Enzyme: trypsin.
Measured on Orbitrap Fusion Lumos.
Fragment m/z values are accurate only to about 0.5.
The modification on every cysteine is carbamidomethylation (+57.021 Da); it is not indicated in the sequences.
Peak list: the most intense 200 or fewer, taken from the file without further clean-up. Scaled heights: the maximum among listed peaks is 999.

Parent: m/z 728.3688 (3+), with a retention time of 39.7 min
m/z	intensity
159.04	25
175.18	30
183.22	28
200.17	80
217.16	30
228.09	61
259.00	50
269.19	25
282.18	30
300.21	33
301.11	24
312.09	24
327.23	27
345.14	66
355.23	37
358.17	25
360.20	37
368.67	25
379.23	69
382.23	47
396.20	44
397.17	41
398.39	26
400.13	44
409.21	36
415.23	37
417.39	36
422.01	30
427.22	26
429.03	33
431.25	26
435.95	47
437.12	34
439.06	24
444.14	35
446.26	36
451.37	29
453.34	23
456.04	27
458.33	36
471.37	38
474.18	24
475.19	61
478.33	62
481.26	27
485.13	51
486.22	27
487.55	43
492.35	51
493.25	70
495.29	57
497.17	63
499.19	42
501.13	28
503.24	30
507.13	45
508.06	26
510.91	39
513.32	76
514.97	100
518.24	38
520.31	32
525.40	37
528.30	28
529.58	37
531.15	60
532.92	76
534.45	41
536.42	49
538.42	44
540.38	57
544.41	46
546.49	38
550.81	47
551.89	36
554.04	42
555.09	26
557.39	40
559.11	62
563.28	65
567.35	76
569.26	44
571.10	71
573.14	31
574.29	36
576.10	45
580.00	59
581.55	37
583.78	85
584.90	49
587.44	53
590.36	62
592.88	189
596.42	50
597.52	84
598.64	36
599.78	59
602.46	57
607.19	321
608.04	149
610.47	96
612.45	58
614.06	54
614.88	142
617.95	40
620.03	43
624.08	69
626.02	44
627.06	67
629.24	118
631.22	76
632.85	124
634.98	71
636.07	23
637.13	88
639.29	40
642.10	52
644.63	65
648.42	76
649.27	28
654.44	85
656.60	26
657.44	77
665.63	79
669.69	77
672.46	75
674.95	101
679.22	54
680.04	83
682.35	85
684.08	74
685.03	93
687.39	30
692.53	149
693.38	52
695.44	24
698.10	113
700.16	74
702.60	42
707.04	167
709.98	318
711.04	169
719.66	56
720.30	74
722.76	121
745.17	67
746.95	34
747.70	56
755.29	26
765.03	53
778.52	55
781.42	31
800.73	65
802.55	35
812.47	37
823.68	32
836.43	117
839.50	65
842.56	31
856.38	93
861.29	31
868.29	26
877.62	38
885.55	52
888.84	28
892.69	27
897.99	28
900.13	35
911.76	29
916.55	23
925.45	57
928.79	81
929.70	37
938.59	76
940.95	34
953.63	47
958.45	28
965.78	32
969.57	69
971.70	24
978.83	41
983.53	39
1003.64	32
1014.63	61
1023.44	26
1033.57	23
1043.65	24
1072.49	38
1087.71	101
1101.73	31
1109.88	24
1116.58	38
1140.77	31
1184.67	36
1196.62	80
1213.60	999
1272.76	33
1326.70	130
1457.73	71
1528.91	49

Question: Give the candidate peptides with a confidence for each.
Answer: {"QVVSVAAAMIPFLEHDDANR": "99%"}

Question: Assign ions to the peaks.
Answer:
| m/z | ion |
|---|---|
| 175.18 | y1 |
| 200.17 | a2 |
| 228.09 | b2 |
| 327.23 | b3 |
| 360.20 | y3 |
| 475.19 | y4 |
| 513.32 | b5 |
| 590.36 | y5 |
| 607.19 | y10^2 |
| 680.04 | y19-H2O^3 or y19-NH3^3 |
| 722.76 | parent-H2O^3 |
| 856.38 | y7 |
| 928.79 | y17^2 |
| 1116.58 | y9 |
| 1196.62 | b12-H2O or y10-NH3 |
| 1213.60 | y10 |
| 1326.70 | y11 |
| 1457.73 | y12 |